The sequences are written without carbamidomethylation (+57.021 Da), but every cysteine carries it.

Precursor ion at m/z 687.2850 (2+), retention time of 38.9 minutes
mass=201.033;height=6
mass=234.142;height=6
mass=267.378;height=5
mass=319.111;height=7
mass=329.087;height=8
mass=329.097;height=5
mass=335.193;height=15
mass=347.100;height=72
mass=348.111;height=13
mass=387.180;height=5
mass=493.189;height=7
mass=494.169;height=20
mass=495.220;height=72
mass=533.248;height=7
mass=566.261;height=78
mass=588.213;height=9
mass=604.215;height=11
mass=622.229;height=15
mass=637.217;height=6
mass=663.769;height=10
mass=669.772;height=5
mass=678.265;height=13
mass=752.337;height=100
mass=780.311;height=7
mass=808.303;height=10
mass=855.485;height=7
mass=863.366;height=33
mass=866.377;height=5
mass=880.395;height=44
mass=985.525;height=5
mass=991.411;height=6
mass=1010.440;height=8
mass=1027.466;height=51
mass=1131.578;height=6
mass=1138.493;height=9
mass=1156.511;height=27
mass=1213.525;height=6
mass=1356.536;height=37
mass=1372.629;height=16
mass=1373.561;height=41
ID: CGEFQWACTSK, 99%
Molecular formula: C58H84N16O19S2; Calculated mass: 1372.5540 Da; Cleavages seen: 9 of 10; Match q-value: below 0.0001; Order not shown by the fragments: S10-K11
Ion assignments:
234.142 → y2
319.111 → a3
329.087 → b3-H2O
335.193 → y3
347.100 → b3
494.169 → b4
495.220 → y4
533.248 → int FQWA
566.261 → y5
604.215 → b5-H2O
622.229 → b5
752.337 → y6
780.311 → a6
808.303 → b6
863.366 → y7-NH3
880.395 → y7
1010.440 → y8-NH3
1027.466 → y8
1138.493 → y9-H2O
1156.511 → y9
1213.525 → y10
1373.561 → precursor

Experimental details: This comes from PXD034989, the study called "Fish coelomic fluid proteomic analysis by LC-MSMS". The protein sample was treated with trypsin for digestion. Note that the instrument was timsTOF Pro.